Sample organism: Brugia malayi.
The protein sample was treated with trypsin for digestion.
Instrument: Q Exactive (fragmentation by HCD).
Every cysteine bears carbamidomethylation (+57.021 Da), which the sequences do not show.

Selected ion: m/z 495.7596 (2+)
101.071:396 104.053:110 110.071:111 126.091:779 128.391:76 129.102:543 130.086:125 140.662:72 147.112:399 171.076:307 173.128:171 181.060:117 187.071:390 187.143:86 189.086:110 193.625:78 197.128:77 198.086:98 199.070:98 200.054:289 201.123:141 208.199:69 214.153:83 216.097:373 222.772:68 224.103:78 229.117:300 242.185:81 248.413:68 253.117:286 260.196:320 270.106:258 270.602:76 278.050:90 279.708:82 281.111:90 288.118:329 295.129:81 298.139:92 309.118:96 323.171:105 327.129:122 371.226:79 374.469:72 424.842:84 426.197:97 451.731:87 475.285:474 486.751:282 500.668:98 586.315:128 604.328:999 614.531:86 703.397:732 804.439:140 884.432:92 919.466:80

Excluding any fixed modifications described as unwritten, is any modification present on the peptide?
Yes. Modification entry: deamidation on N2.

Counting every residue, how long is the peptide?
Residues: 9.

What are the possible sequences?
AN[Deamidated]TVESQLK (99%)

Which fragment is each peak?
y5 604.328 | y6 703.397 | y1-18 129.102 | y4 475.285 | y1 147.112 | imm(Q) 101.071 | b2 187.071 | int(SQ) 216.097 | b3 288.118 | y2 260.196 | int(VE) 229.117 | precursor-18^2+ 486.751 | b3-18 270.106 | int(TV-28) 173.128 | int(TV) 201.123 | y7 804.439 | y5-18 586.315 | y1-17 130.086 | int(SQ-18) 198.086 | y2-18 242.185 | y8 919.466 | y3-17 371.226